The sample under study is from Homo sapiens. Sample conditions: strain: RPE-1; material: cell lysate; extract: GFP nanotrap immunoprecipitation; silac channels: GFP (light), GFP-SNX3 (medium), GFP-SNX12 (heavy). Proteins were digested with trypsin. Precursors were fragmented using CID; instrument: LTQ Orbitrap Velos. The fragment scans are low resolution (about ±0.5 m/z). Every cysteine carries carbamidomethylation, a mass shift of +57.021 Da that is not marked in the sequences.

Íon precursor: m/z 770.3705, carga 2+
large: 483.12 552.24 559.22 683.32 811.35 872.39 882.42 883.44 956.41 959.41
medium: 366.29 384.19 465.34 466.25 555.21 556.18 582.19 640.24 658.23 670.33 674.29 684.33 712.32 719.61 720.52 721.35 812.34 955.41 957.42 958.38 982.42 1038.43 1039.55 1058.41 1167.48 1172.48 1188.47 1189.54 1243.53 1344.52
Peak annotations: 366.29 is y3 +GQR[Label:13C(6)], 465.34 is y4 +V, 552.24 is y5 +S, 683.32 is y6 +M, 811.35 is y7 +Q, 882.42 is y8 +A, 1038.43 is y10 +GV, 1167.48 is y11 +E, 559.22 is b5, 658.23 is b6 +V, 640.24 is b6-H2O, 1058.41 is b10-NH3, 684.33 is y6 13C, 812.34 is y7 13C, 883.44 is y8 13C, 1039.55 is y10 13C
Peptide call: GWEEGVAQMSVGQR[Label:13C(6)]
Match confidence: confident, 99%
Also possible: none found
Modifications: a heavy SILAC label on R14 | Elemental formula: C58[13C]6H100N20O22S | Theoretical neutral mass: 1538.7243 Da | Precursor mass error: +1.4 ppm | Bonds covered: 9 of 13 | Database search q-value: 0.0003 | Residues the ladder does not order: G1-E3, G12-R14